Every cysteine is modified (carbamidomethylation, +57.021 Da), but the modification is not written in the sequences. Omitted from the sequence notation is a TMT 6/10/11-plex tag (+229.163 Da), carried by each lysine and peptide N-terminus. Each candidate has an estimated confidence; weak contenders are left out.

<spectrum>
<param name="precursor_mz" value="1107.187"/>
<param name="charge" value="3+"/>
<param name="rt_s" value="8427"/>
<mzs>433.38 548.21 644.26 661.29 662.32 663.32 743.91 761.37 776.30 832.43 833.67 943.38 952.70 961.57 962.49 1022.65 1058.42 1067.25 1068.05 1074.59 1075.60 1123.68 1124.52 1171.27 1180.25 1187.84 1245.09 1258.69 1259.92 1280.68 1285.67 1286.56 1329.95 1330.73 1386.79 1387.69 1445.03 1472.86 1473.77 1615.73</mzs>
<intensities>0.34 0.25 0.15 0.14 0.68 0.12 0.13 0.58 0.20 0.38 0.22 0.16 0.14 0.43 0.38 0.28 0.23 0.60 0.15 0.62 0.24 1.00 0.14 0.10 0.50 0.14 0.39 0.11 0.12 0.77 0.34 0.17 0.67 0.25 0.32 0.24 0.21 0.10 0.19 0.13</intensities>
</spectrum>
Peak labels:
433.38 y2
548.21 y3 or b3
644.26 y4-H2O or b4-NH3
661.29 b4
662.32 y4
663.32 y4 13C
761.37 y5
776.30 b5
832.43 y6
943.38 b15-H2O++ or y7-H2O
952.70 b15++
961.57 y7
1022.65 b17-H2O++
1058.42 b18-H2O++ or b18-NH3++
1067.25 b18++
1074.59 y8
1075.60 y8 13C
1123.68 b19++
1180.25 b20++
1187.84 y9
1258.69 y10
1285.67 b8
1286.56 b8 13C
1386.79 y24++ or b24++
1472.86 b26++
1473.77 y13
1615.73 b12
Peptide call: CTGLDWCYTGGDCAGSAAIIEAVNDGK
P(correct): 0.99
Mods: only the fixed ones | Formula: C134[13C]8H221N35[15N]2O48S3 | Theoretical neutral mass: 3318.5361 Da | Species: Paratrimastix pyriformis | Observed mass: 3318.539 Da | Order not fixed by the main ion series: C1-L4, W6-Y8, T9-D12, C13-A14, S16-A17, N24-D25

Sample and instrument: This sample is of Paratrimastix pyriformis origin. Conditions of this sample: material: cells; tmt channels: differential centrifugation subcellular fractions (LOPIT). Digestion was done with trypsin. Instrument: Orbitrap Fusion, CID. Fragment tolerance: 0.5 m/z.